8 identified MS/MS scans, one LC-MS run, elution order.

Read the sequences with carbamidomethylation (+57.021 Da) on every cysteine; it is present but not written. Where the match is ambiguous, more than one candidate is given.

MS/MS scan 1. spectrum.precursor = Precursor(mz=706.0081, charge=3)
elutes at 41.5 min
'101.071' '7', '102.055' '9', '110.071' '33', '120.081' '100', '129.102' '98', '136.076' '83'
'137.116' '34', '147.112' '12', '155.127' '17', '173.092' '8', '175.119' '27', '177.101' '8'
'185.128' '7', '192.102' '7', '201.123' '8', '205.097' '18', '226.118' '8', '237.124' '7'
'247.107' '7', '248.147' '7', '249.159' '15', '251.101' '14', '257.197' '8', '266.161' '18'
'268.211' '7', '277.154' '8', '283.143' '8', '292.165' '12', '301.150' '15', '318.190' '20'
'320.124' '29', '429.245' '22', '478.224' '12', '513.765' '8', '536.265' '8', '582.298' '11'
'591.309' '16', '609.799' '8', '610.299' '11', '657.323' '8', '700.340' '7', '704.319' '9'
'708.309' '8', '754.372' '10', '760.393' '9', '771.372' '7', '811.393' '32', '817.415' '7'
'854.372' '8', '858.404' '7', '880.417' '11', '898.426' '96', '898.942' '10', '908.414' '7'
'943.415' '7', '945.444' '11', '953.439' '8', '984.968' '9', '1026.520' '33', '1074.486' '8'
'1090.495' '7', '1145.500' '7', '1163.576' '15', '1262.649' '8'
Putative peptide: FGDYNKEVHKSGYLSSER
ID confidence: 99%
PTMs: none
Intensity explained: 62%
From protein: Ezrin (EZR, P15311)
Protein's organism: Homo sapiens
Observed mass: 2115.002 Da
Marked peaks:
  102.055 immonium E
  110.071 immonium H
  120.081 immonium F
  136.076 immonium Y
  175.119 y1
  177.101 a2
  201.123 internal LS
  205.097 b2
  249.159 internal YL-CO
  266.161 internal HK
  277.154 internal YL
  320.124 b3
  478.224 y4
  513.765 y9²⁺
  582.298 y10²⁺
  591.309 y5
  609.799 b10²⁺
  610.299 b10²⁺ iso1
  754.372 y6
  760.393 y13²⁺
  811.393 y7
  817.415 y14²⁺
  854.372 b7
  880.417 y8-H2O
  898.426 y8
  898.942 y15²⁺
  953.439 b8
  984.968 y17²⁺
  1026.520 y9
  1090.495 b9
  1163.576 y10
  1262.649 y11

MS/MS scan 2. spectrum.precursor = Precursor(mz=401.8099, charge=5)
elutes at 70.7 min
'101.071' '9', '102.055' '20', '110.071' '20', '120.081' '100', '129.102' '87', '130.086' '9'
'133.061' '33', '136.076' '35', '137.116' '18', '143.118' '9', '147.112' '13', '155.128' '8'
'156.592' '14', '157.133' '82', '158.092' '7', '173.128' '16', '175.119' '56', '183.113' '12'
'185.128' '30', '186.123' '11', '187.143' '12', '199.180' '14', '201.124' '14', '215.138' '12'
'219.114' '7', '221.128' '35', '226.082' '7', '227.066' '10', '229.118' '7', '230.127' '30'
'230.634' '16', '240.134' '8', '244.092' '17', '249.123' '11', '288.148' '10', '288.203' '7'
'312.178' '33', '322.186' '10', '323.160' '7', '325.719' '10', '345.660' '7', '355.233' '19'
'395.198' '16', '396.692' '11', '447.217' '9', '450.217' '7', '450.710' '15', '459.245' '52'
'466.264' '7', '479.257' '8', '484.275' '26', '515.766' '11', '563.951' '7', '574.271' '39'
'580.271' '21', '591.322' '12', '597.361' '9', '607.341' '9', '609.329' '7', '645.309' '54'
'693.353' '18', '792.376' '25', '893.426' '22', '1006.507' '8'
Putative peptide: AIDQEEKGKITFADFHR
ID confidence: 99%
PTMs: none
Intensity explained: 59%
From protein: Lysophosphatidylcholine acyltransferase 1 (LPCAT1, Q8NF37)
Protein's organism: Homo sapiens
Observed mass: 2004.013 Da
Marked peaks:
  101.071 immonium Q
  102.055 immonium E
  110.071 immonium H
  120.081 immonium F
  156.592 y2²⁺
  157.133 a2
  158.092 y1-NH3
  175.119 y1
  185.128 b2
  186.123 internal KG
  187.143 internal IT-CO
  201.124 internal ID-CO
  215.138 internal IT
  219.114 internal FA
  221.128 internal TF-CO
  229.118 internal ID
  230.127 y3²⁺
  244.092 internal DQ
  249.123 internal TF
  312.178 y2
  323.160 y5²⁺
  396.692 y6²⁺
  447.217 y7²⁺
  459.245 y3
  574.271 y4
  645.309 y5
  792.376 y6
  893.426 y7
  1006.507 y8

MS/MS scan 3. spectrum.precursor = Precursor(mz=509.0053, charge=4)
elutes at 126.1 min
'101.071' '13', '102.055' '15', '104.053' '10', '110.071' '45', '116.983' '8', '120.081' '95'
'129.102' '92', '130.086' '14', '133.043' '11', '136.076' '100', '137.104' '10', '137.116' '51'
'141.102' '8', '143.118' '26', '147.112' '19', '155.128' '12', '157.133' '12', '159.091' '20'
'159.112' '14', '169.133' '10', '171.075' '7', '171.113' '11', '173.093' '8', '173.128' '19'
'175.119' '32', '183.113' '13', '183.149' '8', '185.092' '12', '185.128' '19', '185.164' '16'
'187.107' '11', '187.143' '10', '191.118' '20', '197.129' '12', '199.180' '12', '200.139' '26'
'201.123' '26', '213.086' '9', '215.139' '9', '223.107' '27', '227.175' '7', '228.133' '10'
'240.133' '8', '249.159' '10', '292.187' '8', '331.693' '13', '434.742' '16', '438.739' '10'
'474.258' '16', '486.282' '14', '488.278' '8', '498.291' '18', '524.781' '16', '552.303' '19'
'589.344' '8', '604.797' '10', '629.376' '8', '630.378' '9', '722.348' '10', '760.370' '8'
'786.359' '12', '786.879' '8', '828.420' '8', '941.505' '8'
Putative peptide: YGIKEYACTAVDMISRR
ID confidence: 90%
PTMs: only the fixed ones
Intensity explained: 21%
From protein: Glycerol-3-phosphate dehydrogenase, mitochondrial (GPD2, P43304)
Protein's organism: Homo sapiens
Observed mass: 2031.992 Da
Marked peaks:
  102.055 immonium E
  104.053 immonium M
  133.043 immonium C(cam)
  136.076 immonium Y
  175.119 y1
  331.693 y5²⁺
  438.739 y7²⁺
  474.258 y8²⁺
  524.781 y9²⁺
  604.797 y10²⁺
  760.370 y6-NH3

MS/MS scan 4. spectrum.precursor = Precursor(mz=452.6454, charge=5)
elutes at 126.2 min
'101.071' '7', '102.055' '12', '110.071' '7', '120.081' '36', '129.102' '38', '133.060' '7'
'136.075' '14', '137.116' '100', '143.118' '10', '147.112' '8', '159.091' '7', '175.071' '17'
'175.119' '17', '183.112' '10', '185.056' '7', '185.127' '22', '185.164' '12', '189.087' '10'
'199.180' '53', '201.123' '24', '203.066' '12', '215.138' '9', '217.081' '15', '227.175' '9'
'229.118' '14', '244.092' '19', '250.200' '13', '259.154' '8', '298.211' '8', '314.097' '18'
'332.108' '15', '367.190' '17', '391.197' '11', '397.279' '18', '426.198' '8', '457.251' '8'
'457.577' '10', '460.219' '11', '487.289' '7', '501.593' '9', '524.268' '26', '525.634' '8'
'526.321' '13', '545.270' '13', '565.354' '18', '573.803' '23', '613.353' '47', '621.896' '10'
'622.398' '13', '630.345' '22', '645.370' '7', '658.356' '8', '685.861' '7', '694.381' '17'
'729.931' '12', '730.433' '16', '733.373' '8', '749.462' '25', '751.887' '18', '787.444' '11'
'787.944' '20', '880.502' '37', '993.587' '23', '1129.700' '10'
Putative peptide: FKDPGLVDQLVKADSEWRR
ID confidence: 99%
PTMs: none
Intensity explained: 29%
From protein: Serine--tRNA ligase, cytoplasmic (SARS1, P49591)
Protein's organism: Homo sapiens
Observed mass: 2258.191 Da
Marked peaks:
  101.071 immonium Q
  102.055 immonium E
  120.081 immonium F
  159.091 immonium W
  175.119 y1
  259.154 y3²⁺
  314.097 internal DSE-H2O
  332.108 internal DSE
  367.190 y5²⁺
  391.197 b3
  460.219 y7²⁺
  501.593 y12³⁺
  524.268 y8²⁺
  545.270 b5
  573.803 y9²⁺
  630.345 y10²⁺
  658.356 b6
  685.861 y11-NH3²⁺
  694.381 y11²⁺
  733.373 y5
  751.887 y12²⁺

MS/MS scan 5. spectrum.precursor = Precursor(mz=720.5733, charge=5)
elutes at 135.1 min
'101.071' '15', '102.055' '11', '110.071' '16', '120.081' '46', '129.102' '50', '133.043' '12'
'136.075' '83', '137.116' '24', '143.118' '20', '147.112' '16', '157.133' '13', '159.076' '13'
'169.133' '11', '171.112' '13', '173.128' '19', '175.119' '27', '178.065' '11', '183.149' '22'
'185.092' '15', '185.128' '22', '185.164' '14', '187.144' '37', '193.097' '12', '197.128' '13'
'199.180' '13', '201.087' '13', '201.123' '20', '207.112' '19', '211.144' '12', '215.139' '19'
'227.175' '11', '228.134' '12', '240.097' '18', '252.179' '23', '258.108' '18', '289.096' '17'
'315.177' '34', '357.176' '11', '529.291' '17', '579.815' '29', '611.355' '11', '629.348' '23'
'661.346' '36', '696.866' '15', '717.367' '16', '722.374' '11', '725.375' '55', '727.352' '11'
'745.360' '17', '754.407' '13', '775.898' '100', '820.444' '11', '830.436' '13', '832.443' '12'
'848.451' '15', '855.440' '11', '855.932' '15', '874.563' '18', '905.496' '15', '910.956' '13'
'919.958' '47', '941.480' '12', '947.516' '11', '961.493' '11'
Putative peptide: ESGLKYVAVM(+15.99)PPHIGDQPLTGAYTVTLDGRGPSR
ID confidence: 90%
PTMs: oxidation on M10
Intensity explained: 62%
From protein: Flavin reductase (NADPH) (BLVRB, P30043)
Protein's organism: Homo sapiens
Observed mass: 3597.830 Da
Marked peaks:
  101.071 immonium Q
  102.055 a1
  110.071 immonium H
  136.075 immonium Y
  143.118 internal GL-CO
  159.076 internal TG
  171.112 internal GL
  173.128 internal TV-CO
  175.119 y1
  183.149 internal PL-CO
  185.092 internal PS
  187.144 internal LT-CO
  197.128 internal LT-H2O
  201.123 internal TV
  211.144 internal PL
  215.139 internal LT
  315.177 y6²⁺
  529.291 y10²⁺
  579.815 y11²⁺
  629.348 y6
  661.346 y12²⁺
  696.866 y13²⁺
  717.367 b20³⁺
  725.375 y14²⁺
  727.352 y7-NH3
  775.898 y15²⁺
  830.436 b8-H2O
  832.443 y16²⁺
  848.451 b8
  855.932 b16²⁺
  910.956 b17-H2O²⁺
  919.958 b17²⁺
  941.480 y27³⁺
  947.516 b9

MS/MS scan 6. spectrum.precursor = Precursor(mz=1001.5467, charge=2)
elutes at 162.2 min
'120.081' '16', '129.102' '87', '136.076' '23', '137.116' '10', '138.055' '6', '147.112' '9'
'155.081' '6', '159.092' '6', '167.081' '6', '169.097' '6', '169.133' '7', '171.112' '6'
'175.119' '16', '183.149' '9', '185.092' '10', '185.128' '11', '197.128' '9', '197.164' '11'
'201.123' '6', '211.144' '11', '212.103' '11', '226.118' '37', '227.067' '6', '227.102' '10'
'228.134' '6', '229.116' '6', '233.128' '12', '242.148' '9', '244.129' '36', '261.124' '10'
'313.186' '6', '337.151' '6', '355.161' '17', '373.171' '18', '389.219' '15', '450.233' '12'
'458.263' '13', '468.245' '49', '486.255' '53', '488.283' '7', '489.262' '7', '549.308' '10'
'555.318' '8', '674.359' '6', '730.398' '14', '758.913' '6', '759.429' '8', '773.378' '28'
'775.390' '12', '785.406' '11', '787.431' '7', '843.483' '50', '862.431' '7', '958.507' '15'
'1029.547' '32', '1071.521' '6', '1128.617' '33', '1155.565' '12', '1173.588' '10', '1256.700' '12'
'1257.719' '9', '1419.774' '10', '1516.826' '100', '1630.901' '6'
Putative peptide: (+42.01)-SDKLPYKVADIGLAAWGR
ID confidence: 99%
PTMs: acetylation on the N-terminus
Intensity explained: 60%
From protein: Adenosylhomocysteinase (AHCY, P23526)
Protein's organism: Homo sapiens
Observed mass: 2001.079 Da
Marked peaks:
  136.076 immonium Y
  159.092 immonium W
  171.112 internal VA
  175.119 y1
  183.149 internal LP-CO
  185.128 internal LA
  201.123 internal DI-CO
  211.144 internal LP
  227.067 b2-H2O
  229.116 internal DI
  233.128 internal PY-CO
  242.148 internal GLA
  244.129 internal DK
  261.124 internal PY
  313.186 internal GLAA
  355.161 b3-H2O
  373.171 b3
  389.219 internal PYK
  458.263 a4
  468.245 b4-H2O
  486.255 b4
  488.283 internal PYKV
  730.398 y7
  758.913 y14²⁺
  843.483 y8
  958.507 y9
  1029.547 y10
  1128.617 y11
  1256.700 y12
  1419.774 y13
  1516.826 y14

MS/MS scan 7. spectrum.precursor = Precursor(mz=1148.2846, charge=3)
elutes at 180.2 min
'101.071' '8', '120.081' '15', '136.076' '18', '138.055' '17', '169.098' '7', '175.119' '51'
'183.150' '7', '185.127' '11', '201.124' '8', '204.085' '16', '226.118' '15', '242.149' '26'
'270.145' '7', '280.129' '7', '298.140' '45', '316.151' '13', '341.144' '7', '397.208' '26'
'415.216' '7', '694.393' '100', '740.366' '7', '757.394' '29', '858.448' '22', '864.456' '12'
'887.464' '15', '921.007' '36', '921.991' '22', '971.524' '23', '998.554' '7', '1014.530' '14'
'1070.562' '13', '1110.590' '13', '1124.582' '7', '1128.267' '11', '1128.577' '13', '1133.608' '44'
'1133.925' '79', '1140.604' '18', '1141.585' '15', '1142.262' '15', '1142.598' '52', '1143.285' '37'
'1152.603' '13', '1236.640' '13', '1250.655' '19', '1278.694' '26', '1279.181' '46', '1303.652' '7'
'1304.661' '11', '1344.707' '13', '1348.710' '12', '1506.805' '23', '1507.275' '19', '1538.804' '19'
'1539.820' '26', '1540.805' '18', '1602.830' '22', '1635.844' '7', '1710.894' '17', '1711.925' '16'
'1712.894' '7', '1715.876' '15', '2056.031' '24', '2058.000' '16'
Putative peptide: (+42.01)-ATTVSTQRGPVYIGELPQDFLRITPTQQQR
ID confidence: 90%
PTMs: acetylation on the N-terminus
Intensity explained: 56%
From protein: Toll-interacting protein (TOLLIP, Q9H0E2)
Protein's organism: Homo sapiens
Observed mass: 3441.832 Da
Marked peaks:
  101.071 immonium Q
  120.081 immonium F
  136.076 immonium Y
  175.119 y1
  201.124 internal TV
  226.118 internal PQ
  298.140 b3-H2O
  316.151 b3
  341.144 internal PQD
  397.208 b4-H2O
  415.216 b4
  694.393 y11²⁺
  740.366 y6-NH3
  757.394 y6
  858.448 y7
  864.456 y14²⁺
  887.464 b8
  921.007 y15²⁺
  971.524 y8
  1070.562 y18²⁺
  1110.590 y9-NH3
  1140.604 b11
  1142.262 precursor-H2O³⁺
  1142.598 precursor-NH3³⁺
  1236.640 b22²⁺
  1278.694 y22²⁺
  1303.652 b12
  1304.661 b12 iso1
  1506.805 b27²⁺
  1602.830 b15
  1710.894 y14-NH3
  1715.876 b16
  2056.031 b19

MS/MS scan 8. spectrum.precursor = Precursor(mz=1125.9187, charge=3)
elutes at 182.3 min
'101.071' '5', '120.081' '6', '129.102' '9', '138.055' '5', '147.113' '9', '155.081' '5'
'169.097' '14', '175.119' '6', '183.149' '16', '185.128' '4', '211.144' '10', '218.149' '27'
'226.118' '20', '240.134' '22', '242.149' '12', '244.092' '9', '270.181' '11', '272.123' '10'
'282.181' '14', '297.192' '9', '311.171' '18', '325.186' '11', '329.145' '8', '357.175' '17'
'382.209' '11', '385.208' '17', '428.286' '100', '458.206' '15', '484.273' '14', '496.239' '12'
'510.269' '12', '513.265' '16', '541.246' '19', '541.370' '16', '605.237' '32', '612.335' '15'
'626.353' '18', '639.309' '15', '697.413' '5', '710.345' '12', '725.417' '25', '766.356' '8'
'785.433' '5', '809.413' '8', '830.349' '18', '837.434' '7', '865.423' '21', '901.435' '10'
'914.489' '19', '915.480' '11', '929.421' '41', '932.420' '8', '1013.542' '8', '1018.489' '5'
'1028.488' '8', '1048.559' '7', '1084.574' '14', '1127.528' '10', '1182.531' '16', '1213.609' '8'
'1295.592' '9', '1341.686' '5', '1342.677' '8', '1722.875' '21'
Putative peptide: (+42.01)-IQDVGLVPMGGVMSGAVPAAAAQEAVEEDIPIAK
ID confidence: 90%
PTMs: acetylation on the N-terminus
Intensity explained: 42%
From protein: Large ribosomal subunit protein bL12m (MRPL12, P52815)
Protein's organism: Homo sapiens
Observed mass: 3374.734 Da
Marked peaks:
  101.071 immonium Q
  129.102 y1-H2O
  147.113 y1
  218.149 y2
  240.134 internal PAA
  270.181 internal VGL
  272.123 internal DVG
  282.181 internal PIA
  311.171 internal PAAA
  325.186 internal GAVP
  329.145 internal AQE
  382.209 internal PAAAA
  385.208 internal DVGL
  428.286 y4
  510.269 internal PAAAAQ
  541.370 y5
  785.433 y7
  914.489 y8
  1013.542 y9
  1084.574 y10
  1213.609 y11
  1341.686 y12
  1722.875 y17

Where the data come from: Sample from Homo sapiens. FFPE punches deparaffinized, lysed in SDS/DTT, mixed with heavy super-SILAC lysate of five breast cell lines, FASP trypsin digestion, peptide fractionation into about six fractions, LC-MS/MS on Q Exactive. Experimental condition: material: breast tumour tissue (FFPE) spiked with super-SILAC mix. The peptides result from digestion with trypsin. Fragmentation by HCD.